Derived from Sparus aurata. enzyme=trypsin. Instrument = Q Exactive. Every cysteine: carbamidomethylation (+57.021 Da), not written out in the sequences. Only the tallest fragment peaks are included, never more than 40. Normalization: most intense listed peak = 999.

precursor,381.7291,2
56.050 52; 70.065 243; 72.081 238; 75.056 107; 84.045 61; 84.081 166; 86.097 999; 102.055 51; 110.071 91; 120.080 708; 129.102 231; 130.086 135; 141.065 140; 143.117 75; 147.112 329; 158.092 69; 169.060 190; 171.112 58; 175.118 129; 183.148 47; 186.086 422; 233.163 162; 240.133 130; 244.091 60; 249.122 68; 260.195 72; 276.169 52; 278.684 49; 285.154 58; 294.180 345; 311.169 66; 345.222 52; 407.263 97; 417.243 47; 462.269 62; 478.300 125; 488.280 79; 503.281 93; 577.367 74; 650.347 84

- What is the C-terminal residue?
  Lysine, written K.

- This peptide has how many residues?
  7 residues.

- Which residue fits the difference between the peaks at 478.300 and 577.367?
  The spacing of 99.067 matches valine (V), whose residue mass is 99.068.

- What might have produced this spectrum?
  ANVAIFK
ID confidence: near certain, 99%

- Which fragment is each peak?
  m/z 72.081: V immonium
m/z 84.081: K-NH3 immonium
m/z 86.097: L/I immonium
m/z 120.080: F immonium
m/z 129.102: y1-H2O
m/z 130.086: y1-NH3
m/z 143.117: int(VA-CO)
m/z 147.112: y1
m/z 158.092: a2
m/z 169.060: b2-NH3
m/z 171.112: int(VA)
m/z 186.086: b2
m/z 276.169: y2-H2O
m/z 285.154: b3
m/z 294.180: y2
m/z 407.263: y3
m/z 478.300: y4
m/z 577.367: y5